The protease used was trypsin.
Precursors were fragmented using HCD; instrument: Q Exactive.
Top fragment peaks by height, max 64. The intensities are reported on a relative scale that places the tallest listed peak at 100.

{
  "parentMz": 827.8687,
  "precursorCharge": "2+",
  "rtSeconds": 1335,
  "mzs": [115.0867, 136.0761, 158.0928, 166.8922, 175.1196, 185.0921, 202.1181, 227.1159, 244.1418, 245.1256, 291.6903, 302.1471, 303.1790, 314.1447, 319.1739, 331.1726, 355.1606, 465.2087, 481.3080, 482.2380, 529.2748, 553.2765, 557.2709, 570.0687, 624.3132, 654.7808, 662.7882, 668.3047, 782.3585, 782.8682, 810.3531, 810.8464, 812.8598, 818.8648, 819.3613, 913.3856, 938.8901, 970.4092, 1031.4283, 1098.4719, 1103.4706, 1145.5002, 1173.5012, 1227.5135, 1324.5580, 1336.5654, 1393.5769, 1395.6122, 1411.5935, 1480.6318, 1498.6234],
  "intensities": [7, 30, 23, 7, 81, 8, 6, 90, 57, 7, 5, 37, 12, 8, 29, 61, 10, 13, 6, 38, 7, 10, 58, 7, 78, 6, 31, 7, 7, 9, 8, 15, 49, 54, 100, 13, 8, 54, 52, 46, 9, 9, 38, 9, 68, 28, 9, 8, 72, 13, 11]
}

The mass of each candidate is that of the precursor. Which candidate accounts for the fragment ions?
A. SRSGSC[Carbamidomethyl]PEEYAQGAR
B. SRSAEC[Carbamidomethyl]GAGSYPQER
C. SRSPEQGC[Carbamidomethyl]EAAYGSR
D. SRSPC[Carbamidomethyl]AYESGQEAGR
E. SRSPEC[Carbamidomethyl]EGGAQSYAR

Option C: SRSPEQGC[Carbamidomethyl]EAAYGSR.

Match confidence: confident
Assigned peaks: 136.0761 [imm. Y]; 158.0928 [y1-NH3]; 175.1196 [y1]; 185.0921 [internal-SP]; 227.1159 [b2-NH3]; 244.1418 [b2]; 245.1256 [y2-NH3]; 302.1471 [y3-NH3]; 303.1790 [a3]; 314.1447 [b3-NH3]; 319.1739 [y3]; 331.1726 [b3]; 355.1606 [internal-PEQ]; 465.2087 [y4-NH3]; 482.2380 [y4]; 529.2748 [a5]; 553.2765 [y5]; 557.2709 [b5]; 624.3132 [y6]; 662.7882 [y12++]; 668.3047 [b6-NH3]; 818.8648 [precursor-H2O++]; 819.3613 [precursor-NH3++]; 913.3856 [y8]; 970.4092 [y9]; 1031.4283 [b9]; 1098.4719 [y10]; 1145.5002 [a11]; 1173.5012 [b11]; 1227.5135 [y11]; 1324.5580 [y12]; 1336.5654 [b12]; 1393.5769 [b13]; 1411.5935 [y13]; 1480.6318 [b14]